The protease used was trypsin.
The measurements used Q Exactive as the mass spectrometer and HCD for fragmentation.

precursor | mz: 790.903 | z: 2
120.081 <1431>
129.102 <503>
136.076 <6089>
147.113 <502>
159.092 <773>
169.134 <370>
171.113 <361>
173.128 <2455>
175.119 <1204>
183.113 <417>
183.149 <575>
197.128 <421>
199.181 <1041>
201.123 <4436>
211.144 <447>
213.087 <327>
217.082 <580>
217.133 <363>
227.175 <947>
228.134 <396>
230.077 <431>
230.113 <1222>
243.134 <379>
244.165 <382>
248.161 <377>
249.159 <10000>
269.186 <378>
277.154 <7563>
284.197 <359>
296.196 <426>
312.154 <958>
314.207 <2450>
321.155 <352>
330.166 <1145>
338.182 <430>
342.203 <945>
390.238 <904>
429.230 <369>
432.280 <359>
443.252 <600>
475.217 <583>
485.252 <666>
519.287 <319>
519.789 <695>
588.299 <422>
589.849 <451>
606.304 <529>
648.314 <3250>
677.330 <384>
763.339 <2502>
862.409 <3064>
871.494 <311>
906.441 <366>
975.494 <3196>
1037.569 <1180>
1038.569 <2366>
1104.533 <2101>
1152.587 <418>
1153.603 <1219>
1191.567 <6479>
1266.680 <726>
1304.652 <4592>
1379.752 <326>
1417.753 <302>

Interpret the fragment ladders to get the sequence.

Charge 2+ and m/z 790.903 put the neutral mass of the precursor at 1579.791 Da.

y series, read from the C-terminus, beginning at water plus a proton (19.018):
y1 175.119: +156.101 = R
y2 338.182: +163.063 = Y
y3 485.252: +147.070 = F
y4 648.314: +163.062 = Y
y5 763.339: +115.025 = D
y6 862.409: +99.070 = V
y7 975.494: +113.085 = L/I
y8 1104.533: +129.039 = E
y9 1191.567: +87.034 = S
y10 1304.652: +113.085 = L/I
Remainder from the last y ion to MH+: 276.15 = tentatively L/I + Y, order unknown

Series: b; read from: N-terminus; start: a proton (1.007):
b2 277.154: +276.147 = tentatively L/I + Y, order unknown
b3 390.238: +113.084 = L/I

Together the steps give [276.147]LSELVDYFYR, with each open stretch written as its mass. Each L may be isoleucine.

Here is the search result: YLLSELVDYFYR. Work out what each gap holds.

The gap of 276.147 is YL, calculated 276.147.
The whole peptide comes to 1579.792 Da, against 1579.791 measured.

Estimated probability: 0.99
What each peak is: 175.12 -> y1+, 338.18 -> y2+, 485.25 -> y3+, 648.31 -> y4+, 763.34 -> y5+, 862.41 -> y6+, 975.49 -> y7+, 1104.53 -> y8+, 1191.57 -> y9+, 1304.65 -> y10+, 277.15 -> b2+, 390.24 -> b3+, 321.16 -> y2-NH3+, 588.30 -> b5-H2O+, 249.16 -> a2+, 173.13 -> internal LS-CO, 183.11 -> internal LS-H2O, 199.18 -> internal LL-CO, 201.12 -> internal LS, 217.08 -> internal SE, 227.18 -> internal LL, 243.13 -> internal EL, 296.20 -> internal LLS-H2O, 312.15 -> internal LSE-H2O, 314.21 -> internal LLS, 330.17 -> internal LSE, 342.20 -> internal ELV, 443.25 -> internal LLSE, 120.08 -> Imm-F, 136.08 -> Imm-Y